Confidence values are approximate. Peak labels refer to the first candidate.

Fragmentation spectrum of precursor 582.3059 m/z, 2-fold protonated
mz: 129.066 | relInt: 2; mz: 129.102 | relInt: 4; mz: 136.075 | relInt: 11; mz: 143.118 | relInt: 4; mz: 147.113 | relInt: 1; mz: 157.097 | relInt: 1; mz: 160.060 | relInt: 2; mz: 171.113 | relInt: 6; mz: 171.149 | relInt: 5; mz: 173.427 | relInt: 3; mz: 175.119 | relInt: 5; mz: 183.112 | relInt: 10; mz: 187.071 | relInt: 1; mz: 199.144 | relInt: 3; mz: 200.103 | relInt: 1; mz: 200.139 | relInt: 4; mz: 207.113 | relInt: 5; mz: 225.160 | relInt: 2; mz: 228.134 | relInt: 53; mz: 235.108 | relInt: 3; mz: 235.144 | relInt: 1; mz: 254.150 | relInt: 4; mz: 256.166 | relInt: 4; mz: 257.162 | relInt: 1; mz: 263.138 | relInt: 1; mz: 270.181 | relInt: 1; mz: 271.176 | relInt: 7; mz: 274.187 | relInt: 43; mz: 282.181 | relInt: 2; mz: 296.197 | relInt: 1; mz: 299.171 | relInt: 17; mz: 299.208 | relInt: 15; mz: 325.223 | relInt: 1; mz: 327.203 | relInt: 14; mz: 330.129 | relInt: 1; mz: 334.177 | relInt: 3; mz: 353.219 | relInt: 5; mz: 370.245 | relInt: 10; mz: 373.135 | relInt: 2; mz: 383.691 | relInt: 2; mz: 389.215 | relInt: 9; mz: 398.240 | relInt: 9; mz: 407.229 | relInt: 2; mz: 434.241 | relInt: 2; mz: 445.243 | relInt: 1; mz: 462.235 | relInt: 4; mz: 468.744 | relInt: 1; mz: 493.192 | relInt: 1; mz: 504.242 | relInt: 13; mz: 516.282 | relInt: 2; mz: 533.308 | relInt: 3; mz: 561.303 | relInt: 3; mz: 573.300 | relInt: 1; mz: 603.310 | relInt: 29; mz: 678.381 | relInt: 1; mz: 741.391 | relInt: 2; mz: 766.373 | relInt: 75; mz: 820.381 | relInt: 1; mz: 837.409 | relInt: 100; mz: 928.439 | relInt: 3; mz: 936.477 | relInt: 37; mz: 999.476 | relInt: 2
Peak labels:
175.12: y1 +R
274.19: y2 +V
389.22: y3 +D
504.24: y4 +D
603.31: y5 +V
766.37: y6 +Y
383.69: y6^2+
837.41: y7 +A
936.48: y8 +V
468.74: y8^2+
129.07: b2 +AG
228.13: b3 +V
327.20: b4 +V
398.24: b5 +A
561.30: b6 +Y
257.16: y2-NH3
820.38: y7-NH3
200.14: a3
299.21: a4
370.25: a5
533.31: a6
573.30: p-H2O^2+
129.10: internal-GV-CO
143.12: internal-VA-CO
157.10: internal-GV
171.11: internal-VA
171.15: internal-VV-CO
199.14: internal-VV
207.11: internal-AY-CO
235.11: internal-AY
235.14: internal-YV-CO
256.17: internal-GVV
263.14: internal-YV
270.18: internal-VVA
330.13: internal-VDD
334.18: internal-VAY
493.19: internal-YVDD
136.08: immonium Y
Leading candidate: AGVVAYVDDVR, 99%
Formula: C51H82N14O17
Theoretical neutral mass: 1162.5982 Da
Intensity explained: 86%
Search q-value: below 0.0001
Species: [Clostridium] asparagiforme
Order not shown by the fragments: A1-G2

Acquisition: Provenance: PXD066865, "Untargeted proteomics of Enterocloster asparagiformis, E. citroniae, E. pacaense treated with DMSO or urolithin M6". Sample conditions: material: cell lysate; treatment: vehicle (DMSO); time: 4 h. The digesting enzyme was trypsin. Spectra from Orbitrap Fusion.